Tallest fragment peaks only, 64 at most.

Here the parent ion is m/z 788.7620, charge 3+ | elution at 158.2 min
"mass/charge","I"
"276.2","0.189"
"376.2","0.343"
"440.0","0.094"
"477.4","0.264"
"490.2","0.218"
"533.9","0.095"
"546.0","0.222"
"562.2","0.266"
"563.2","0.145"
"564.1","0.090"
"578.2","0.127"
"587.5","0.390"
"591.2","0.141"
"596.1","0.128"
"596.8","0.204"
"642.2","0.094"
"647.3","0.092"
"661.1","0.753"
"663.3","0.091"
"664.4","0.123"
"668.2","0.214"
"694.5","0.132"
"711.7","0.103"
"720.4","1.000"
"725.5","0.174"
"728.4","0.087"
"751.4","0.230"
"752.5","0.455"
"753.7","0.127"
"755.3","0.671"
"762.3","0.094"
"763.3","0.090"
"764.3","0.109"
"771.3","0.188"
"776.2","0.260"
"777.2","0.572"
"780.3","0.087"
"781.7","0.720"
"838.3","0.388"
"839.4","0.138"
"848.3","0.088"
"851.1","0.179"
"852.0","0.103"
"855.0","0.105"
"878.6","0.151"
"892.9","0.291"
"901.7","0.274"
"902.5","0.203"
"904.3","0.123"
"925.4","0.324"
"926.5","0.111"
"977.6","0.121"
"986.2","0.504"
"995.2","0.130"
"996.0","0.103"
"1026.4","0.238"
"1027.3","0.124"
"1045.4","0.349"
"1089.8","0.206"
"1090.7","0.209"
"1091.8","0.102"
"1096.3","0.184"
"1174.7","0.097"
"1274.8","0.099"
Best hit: (+229.16)-DLPILPVITFTSSC(+57.02)TDVTR (99%)
Formula: C102[13C]4H175N24[15N]O33S
Calculated monoisotopic mass: 2363.2609 Da
Precursor mass error: +1.4 ppm
Explained intensity: 51%
Backbone bonds with an ion: 11 of 18
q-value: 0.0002
Protein match: Outer membrane protein (PAPYR_5865, A0ABQ8UGU1)
Position in protein: 10397-10415
Species: Paratrimastix pyriformis
Neutral mass: 2363.264 Da
Residues the ladder does not order: D1-L5, P6-V7, D16-V17, T18-R19
Fragment ions: y2 (276.2), y4 (490.2), y5 (591.2), y6 (751.4), y6^2+ (376.2), y7 (838.3), y8 (925.4), y9 (1026.4), y12^2+ (694.5), b5 (781.7), b7 (977.6), b8 (1090.7), b9^2+ (596.8), b11^2+ (720.4), b12^2+ (764.3), b17^2+ (1045.4), b10-18^2+ (661.1), b12-18^2+ (755.3), y10^2+ or b9-18^2+ (587.5), b6 or b14-18^2+ (878.6), y7 M+1 (839.4), y8 M+1 (926.5), y9 M+1 (1027.3), b8 M+1 (1091.8)

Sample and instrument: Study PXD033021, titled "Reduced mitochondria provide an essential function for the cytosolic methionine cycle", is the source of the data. Species of origin: Paratrimastix pyriformis. Peptides were generated by digestion with trypsin. Instrument: Orbitrap Fusion, CID. Fragments were measured at unit resolution, so match them within 0.5 m/z.